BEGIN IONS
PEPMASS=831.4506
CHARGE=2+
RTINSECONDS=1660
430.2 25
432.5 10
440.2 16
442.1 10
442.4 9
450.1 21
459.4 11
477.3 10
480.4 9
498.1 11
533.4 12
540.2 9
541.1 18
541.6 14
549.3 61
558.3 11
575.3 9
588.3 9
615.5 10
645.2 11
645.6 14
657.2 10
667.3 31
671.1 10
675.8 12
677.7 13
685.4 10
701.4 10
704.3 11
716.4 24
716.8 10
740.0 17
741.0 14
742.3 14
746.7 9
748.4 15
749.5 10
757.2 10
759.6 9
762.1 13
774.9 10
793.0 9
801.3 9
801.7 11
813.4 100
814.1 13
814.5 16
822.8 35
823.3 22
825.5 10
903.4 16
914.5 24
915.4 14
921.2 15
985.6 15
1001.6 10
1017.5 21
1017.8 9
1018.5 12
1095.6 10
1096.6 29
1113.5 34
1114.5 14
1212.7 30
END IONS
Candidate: LAAGHVQATPAPAQTTK
Estimated confidence: confident
PTMs: none
Formula: C72H120N22O23
Calculated monoisotopic mass: 1660.8897 Da
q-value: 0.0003
Order not shown by the fragments: A2-H5, P12-A13, Q14-K17
Labelled peaks: 477.3 [y4], 716.4 [y7 +APA], 813.4 [y8 +P], 914.5 [y9 +T], 985.6 [y10 +A], 1113.5 [y11 +Q], 1212.7 [y12 +V], 774.9 [y16++], 450.1 [b5], 549.3 [b6 +V], 748.4 [b8 +QA], 1017.5 [b11 +TPA], 1095.6 [y11-H2O], 1096.6 [b12-H2O or y11-NH3], 822.8 [precursor-H2O++], 915.4 [y9 iso1]

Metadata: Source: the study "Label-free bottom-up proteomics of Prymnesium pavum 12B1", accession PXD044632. The biological material was derived from Prymnesium parvum. Sample conditions: strain: 12B1; material: lyophilized cell pellet; extract: tryptic peptides (urea/SDS lysate). Cleavage enzyme: trypsin. Spectra were acquired by CID fragmentation; the instrument was Orbitrap Fusion. The fragment scans are low resolution (about ±0.5 m/z).